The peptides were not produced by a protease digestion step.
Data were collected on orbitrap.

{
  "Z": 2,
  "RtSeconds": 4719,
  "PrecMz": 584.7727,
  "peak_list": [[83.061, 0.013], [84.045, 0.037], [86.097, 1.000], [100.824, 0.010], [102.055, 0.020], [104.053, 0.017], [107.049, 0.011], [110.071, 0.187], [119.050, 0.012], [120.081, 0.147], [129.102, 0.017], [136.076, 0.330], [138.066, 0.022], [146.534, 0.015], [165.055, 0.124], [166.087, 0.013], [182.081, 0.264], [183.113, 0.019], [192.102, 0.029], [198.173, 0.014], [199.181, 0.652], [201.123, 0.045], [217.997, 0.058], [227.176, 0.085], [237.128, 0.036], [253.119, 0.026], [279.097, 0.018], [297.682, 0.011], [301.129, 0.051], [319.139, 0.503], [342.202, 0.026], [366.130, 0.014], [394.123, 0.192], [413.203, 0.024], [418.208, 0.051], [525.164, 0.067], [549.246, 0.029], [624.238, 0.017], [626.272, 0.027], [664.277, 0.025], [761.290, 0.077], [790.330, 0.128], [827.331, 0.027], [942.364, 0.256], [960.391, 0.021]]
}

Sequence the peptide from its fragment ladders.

Converting the precursor at m/z 584.7727 (2+) to neutral mass gives 1167.531 Da.

y series | from C-terminus | start H2O + H+ (19.018):
y1 182.081: +163.063 = Y
y2 319.139: +137.058 = H
y3 418.208: +99.069 = V
y4 549.246: +131.038 = M
y5 664.277: +115.031 = D
y6 827.331: +163.054 = Y
y7 942.364: +115.033 = D
Difference between MH+ and the last y ion: 226.17 = possibly L/I + L/I

b series from the N-terminal end, starting value H+ (1.007):
b2 227.176: +226.169 = possibly L/I + L/I
b3 342.202: +115.026 = D

That gives [226.169 Da]DYDMVHY; these steps do not settle the rest.

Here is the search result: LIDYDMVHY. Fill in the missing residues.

226.169: LI, 226.168 by calculation
The whole peptide comes to 1167.527 Da, against 1167.531 measured.

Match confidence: 99%
Peak annotations:
86.097 immonium L/I
104.053 immonium M
110.071 immonium H
136.076 immonium Y
182.081 y(1)
199.181 a(2)
227.176 b(2)
279.097 int(DY)
301.129 y(2)-H2O
319.139 y(2)
342.202 b(3)
394.123 int(DYD)
418.208 y(3)
525.164 int(DYDM)
549.246 y(4)
664.277 y(5)
827.331 y(6)
942.364 y(7)